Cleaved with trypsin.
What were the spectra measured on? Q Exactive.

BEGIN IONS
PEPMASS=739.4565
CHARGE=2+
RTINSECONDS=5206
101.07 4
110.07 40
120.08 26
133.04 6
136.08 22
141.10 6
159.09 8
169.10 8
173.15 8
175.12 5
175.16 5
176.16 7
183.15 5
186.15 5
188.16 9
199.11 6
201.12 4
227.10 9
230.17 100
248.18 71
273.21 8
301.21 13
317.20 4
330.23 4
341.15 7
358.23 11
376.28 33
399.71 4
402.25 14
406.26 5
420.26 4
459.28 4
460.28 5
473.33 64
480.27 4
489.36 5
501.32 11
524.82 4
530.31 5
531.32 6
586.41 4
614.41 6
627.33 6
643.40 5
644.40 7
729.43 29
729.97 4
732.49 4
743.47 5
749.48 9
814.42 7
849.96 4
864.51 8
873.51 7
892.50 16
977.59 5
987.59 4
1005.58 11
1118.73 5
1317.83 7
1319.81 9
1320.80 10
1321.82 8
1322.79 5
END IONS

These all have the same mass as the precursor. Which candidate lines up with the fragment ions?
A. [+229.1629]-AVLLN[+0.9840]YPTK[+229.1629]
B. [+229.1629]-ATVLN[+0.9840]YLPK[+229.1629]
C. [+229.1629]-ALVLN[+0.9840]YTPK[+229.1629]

Candidate B.

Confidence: firm, 99%
Marked peaks: 376.28 = y1, 473.33 = y2, 586.41 = y3, 749.48 = y4, 864.51 = y5, 977.59 = y6, 301.21 = b1, 402.25 = b2, 501.32 = b3, 614.41 = b4, 729.43 = b5, 892.50 = b6, 1005.58 = b7, 530.31 = y7-NH3++, 273.21 = a1, 136.08 = imm. Y, 230.17 = tag ion